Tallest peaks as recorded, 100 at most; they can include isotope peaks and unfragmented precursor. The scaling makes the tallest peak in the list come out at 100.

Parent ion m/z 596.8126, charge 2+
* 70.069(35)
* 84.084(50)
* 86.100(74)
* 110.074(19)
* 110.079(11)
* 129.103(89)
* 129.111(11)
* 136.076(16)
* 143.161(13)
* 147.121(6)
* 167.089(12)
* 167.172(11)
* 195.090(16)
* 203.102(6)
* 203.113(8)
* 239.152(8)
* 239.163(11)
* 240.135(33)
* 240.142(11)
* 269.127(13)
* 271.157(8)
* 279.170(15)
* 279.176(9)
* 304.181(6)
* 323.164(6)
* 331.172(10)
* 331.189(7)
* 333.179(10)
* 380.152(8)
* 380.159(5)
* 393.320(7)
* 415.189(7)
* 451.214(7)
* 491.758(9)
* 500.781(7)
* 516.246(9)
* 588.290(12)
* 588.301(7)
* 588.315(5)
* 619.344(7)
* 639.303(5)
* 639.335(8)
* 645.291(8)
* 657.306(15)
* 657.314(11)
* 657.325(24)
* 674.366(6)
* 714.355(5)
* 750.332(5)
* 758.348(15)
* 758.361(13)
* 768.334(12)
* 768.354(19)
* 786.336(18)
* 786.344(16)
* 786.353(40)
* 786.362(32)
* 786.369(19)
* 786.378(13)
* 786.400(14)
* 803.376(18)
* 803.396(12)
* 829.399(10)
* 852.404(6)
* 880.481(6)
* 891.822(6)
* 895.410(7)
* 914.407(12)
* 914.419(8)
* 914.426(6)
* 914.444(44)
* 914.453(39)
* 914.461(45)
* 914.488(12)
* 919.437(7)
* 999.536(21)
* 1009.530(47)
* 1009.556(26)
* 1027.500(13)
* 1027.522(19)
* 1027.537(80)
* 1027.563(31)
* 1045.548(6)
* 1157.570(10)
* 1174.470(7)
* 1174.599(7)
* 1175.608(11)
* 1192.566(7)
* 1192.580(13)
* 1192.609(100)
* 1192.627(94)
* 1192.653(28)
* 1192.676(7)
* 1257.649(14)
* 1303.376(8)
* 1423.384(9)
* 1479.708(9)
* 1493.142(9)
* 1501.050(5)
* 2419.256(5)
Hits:
#1 EERELEKLF - 95%
Molecular formula: C53H85N13O18 | Matched intensity: 22%
Identified fragments:
mz,ion
1192.627,precursor
1027.537,b8
1009.530,b8-H2O
914.461,b7
786.362,b6
657.325,b5
768.354,b6-H2O
279.170,y2
588.301,precursor-NH3++
415.189,b3
1045.548,y8-H2O
639.303,b5-H2O

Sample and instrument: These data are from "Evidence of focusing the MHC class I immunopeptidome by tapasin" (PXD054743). Sample from Homo sapiens. Non-denaturing cell lysis, MHC class I immunoaffinity purification with pan-HLA class I antibody W6/32, acid elution of peptides, fractionation into 9 peptide pools per line; DDA on a SCIEX TripleTOF 5600+. Sample conditions: strain: LCL 721.220; material: B-lymphoblast cell line; genotype: HLA-B*44:02 with tapasin; extract: MHC class I immunoaffinity purified peptides, acid eluted; fraction: 2. Which protease was used? None; the peptides were measured undigested. Which instrument? TripleTOF 5600.